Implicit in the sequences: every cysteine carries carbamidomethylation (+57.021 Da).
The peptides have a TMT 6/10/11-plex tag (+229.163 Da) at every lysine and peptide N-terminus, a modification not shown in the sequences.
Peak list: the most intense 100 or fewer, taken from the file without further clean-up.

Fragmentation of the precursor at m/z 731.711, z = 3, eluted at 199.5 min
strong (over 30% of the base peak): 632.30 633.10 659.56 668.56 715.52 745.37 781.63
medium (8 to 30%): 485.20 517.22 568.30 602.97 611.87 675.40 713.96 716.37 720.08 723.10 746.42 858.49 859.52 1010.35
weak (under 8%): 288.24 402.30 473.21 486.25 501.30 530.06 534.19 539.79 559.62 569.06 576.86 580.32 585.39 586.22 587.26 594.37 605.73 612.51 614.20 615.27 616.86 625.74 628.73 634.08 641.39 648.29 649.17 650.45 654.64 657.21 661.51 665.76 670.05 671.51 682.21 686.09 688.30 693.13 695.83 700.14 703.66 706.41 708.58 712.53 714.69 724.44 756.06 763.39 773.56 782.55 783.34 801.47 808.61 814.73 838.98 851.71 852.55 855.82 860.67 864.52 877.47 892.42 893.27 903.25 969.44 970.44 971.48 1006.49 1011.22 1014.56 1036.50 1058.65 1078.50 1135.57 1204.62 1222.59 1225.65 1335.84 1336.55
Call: ATVFDENESLLLDDNIR [firm, 99%]
Modified residues: only the fixed ones; Calculated mass: 2192.1164 Da; Share of listed intensity explained: 55%; Backbone bonds with an ion: 13 of 16; Source protein: Ceruloplasmin (Cp, P13635); Protein positions: 576-592; Termini: one end was not made by the enzyme; Residues the ladder does not order: A1-V3, D14-N15
Marked peaks: 288.24 -> y2 | 517.22 -> y4 | 632.30 -> y5 | 745.37 -> y6 | 858.49 -> y7 | 971.48 -> y8 | 1058.65 -> y9 | 594.37 -> y10++ | 501.30 -> b3 | 648.29 -> b4 | 763.39 -> b5 | 892.42 -> b6 | 1006.49 -> b7 | 1135.57 -> b8 | 568.30 -> b8++ | 1222.59 -> b9 | 611.87 -> b9++ | 668.56 -> b10++ | 781.63 -> b12++ | 1010.35 -> b16++ | 602.97 -> b9-H2O++ | 659.56 -> b10-H2O++ | 746.42 -> y6 M+1 | 859.52 -> y7 M+1

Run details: The sample analysed here came from Rattus norvegicus. Conditions of this sample: strain: Han Wistar (RjHan:WI); time: 12 weeks on diet; diet: CDAA and CSAA animals mixed in one TMT plex. Enzyme used for proteolysis: trypsin. Instrument: Orbitrap Fusion Lumos, CID. Fragment m/z values are accurate only to about 0.5.